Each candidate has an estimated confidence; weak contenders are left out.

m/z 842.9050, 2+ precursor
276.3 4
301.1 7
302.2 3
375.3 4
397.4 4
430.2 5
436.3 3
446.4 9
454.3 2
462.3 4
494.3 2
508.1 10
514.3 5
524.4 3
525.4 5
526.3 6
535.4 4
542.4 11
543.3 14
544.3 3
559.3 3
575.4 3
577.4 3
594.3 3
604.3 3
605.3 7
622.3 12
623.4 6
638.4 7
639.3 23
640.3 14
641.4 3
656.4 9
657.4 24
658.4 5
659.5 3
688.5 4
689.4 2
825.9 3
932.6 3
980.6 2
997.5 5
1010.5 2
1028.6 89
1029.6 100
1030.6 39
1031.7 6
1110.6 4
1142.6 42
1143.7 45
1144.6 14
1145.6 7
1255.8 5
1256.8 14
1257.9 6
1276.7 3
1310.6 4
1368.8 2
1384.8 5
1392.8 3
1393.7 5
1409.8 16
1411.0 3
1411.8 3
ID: NGEQ[Deamidated]LNPDQLEAVEK [60%] / N[Deamidated]GEQLNPDQLEAVEK [35%]
The peaks do not settle the modification site.
Species: Rattus norvegicus
What each peak is (first sequence):
276.3 4 y2
301.1 7 b3
302.2 3 ?
375.3 4 y3
397.4 4 ?
430.2 5 b4
436.3 3 ?
446.4 9 y4
454.3 2 ?
462.3 4 ?
494.3 2 ?
508.1 10 ?
514.3 5 ?
524.4 3 ?
525.4 5 b5-H2O
526.3 6 b5-NH3
535.4 4 ?
542.4 11 ?
543.3 14 b5
544.3 3 b5 M+1
559.3 3 ?
575.4 3 y5
577.4 3 ?
594.3 3 ?
604.3 3 ?
605.3 7 ?
622.3 12 ?
623.4 6 ?
638.4 7 ?
639.3 23 b6-H2O
640.3 14 ?
641.4 3 ?
656.4 9 ?
657.4 24 b6
658.4 5 b6 M+1
659.5 3 ?
688.5 4 y6
689.4 2 ?
825.9 3 ?
932.6 3 ?
980.6 2 ?
997.5 5 b9
1010.5 2 y9-H2O
1028.6 89 y9
1029.6 100 ?
1030.6 39 ?
1031.7 6 ?
1110.6 4 b10
1142.6 42 y10
1143.7 45 ?
1144.6 14 ?
1145.6 7 ?
1255.8 5 y11
1256.8 14 ?
1257.9 6 ?
1276.7 3 ?
1310.6 4 b12
1368.8 2 ?
1384.8 5 y12
1392.8 3 b13-NH3
1393.7 5 ?
1409.8 16 b13
1411.0 3 b13 M+1
1411.8 3 ?

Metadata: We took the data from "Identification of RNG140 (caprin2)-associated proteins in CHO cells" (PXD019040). The sample was taken from Rattus norvegicus. Experimental condition: strain: CHO; material: cells; genotype: stable expression of RNG140-GFP; treatment: anti-GFP immunoprecipitation; extract: immunoprecipitate, in-gel trypsin digest. The proteins were cleaved with trypsin. Spectra were acquired on LTQ Orbitrap Elite. Fragment m/z values are accurate only to about 0.5.